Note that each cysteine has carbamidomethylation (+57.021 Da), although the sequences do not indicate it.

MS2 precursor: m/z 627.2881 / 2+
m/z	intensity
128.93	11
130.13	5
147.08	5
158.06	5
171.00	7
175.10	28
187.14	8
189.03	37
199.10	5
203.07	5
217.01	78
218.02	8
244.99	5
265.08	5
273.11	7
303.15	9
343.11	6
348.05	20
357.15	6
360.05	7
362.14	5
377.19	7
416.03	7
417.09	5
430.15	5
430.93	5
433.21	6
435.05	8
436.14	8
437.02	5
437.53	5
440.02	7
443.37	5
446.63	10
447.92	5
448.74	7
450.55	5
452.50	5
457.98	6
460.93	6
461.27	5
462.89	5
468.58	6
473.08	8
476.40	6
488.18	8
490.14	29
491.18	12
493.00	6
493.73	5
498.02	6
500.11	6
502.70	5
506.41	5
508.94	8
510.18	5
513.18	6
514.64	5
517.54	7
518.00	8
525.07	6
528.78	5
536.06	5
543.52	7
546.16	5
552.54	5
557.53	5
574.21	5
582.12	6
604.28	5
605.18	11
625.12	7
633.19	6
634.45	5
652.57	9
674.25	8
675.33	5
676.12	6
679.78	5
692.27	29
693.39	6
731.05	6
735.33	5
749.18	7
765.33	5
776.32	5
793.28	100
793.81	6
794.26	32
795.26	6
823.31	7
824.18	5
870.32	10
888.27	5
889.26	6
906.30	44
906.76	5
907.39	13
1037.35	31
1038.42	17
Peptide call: SEMLTSDISDR (secure, 99%)
Mods: none
Molecular formula: C49H84N14O22S
Mass error: +0.9 ppm
Intensity explained: 48%
Bond coverage: 8 of 10
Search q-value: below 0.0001
Protein match: 4-alpha-glucanotransferase (Tery_1296, Q116E8)
Location: 478-488
Protein's organism: Trichodesmium erythraeum
Residues the ladder does not order: S1-E2, S9-D10
What each peak is: y1 +R 175.10, y3 +SD 377.19, y4 +I 490.14, y5 +D 605.18, y5^2 303.15, y6 +S 692.27, y7 +T 793.28, y8 +L 906.30, y9 +M 1037.35, b2 +SE 217.01, b3 +M 348.05, y1-NH3 158.06, y3-NH3 360.05, y6-H2O 674.25, a2 189.03, a4 433.21, y4 M+1 491.18, y6 M+1 693.39, y9 M+1 1038.42

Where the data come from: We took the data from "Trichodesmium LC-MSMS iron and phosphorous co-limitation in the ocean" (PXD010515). The sample was prepared from Trichodesmium erythraeum IMS101. Conditions of this sample: strain: IMS101. Peptides were generated by digestion with trypsin. Which instrument? Orbitrap Fusion. Expect fragment mass errors of up to 0.5 m/z.